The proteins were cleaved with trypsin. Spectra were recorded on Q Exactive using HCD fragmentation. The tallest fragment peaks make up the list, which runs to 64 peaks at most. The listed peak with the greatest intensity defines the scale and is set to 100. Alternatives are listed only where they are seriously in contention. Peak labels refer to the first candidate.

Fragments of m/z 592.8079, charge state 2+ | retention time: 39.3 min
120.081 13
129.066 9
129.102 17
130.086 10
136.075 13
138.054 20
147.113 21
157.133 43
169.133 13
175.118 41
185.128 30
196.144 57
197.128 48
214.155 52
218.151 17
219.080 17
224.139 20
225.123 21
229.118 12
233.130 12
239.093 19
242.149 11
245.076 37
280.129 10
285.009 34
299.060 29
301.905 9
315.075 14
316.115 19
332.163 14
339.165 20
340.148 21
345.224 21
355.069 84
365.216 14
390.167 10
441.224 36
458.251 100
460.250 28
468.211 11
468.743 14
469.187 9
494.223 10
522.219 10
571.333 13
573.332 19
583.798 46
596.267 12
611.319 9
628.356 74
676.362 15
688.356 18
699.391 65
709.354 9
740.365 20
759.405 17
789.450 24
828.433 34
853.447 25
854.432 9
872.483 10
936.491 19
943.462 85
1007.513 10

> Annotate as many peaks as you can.
129.066: int. AG
175.118: y1
214.155: a2
224.139: b2-18
225.123: b2-17
229.118: int. LD
242.149: b2
245.076: int. DE
316.115: int. DEA
339.165: b3-18
340.148: b3-17
441.224: y3-17
458.251: y3
468.211: b4-18
469.187: b4-17
571.333: y4
583.798: parent-18^2
596.267: b6-18
628.356: y5
699.391: y6
709.354: b7-18
828.433: y7
943.462: y8

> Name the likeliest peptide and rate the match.
QLDEAGIPWR - almost certain, 99%